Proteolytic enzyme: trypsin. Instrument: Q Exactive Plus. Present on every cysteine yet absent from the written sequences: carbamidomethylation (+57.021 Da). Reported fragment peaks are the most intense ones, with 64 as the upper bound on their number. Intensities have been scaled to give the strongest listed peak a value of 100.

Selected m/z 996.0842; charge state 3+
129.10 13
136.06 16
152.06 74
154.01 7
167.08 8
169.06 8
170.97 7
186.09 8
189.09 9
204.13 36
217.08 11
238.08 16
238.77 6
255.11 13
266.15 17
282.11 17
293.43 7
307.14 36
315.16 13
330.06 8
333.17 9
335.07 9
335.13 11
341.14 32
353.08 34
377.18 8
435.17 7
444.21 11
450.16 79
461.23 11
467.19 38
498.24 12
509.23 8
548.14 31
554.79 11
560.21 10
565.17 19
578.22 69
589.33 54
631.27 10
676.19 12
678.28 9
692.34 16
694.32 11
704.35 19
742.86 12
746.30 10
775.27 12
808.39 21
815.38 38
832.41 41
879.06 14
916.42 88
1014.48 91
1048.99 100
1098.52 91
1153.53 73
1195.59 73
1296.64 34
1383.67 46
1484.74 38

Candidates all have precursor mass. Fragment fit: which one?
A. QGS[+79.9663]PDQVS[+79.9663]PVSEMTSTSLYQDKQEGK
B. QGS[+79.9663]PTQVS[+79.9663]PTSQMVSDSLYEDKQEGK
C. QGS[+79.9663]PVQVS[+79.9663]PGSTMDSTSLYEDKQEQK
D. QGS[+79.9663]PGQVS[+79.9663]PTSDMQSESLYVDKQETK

(A)

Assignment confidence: secure
Interpreted peaks: y1-H2O 129.10; b2-NH3 169.06; b2 186.09; internal TS 189.09; y2 204.13; internal SE 217.08; b3-H3PO4 255.11; y3-H2O 315.16; y3 333.17; b3-H2O 335.07; internal PDQ 341.14; b3 353.08; y4-NH3 444.21; y4 461.23; b5-H3PO4 467.19; y8++ 498.24; b5-NH3 548.14; y9++ 554.79; b5 565.17; y5 589.33; b6-NH3 676.19; y12++ 692.34; b7-H3PO4 694.32; y6 704.35; y13++ 742.86; b7-NH3 775.27; y14++ 808.39; y7-NH3 815.38; y7 832.41; y16++ 916.42; y18++ 1014.48; y19-H3PO4++ 1048.99; y20-H3PO4++ 1098.52; y10 1195.59; y11 1296.64; y12 1383.67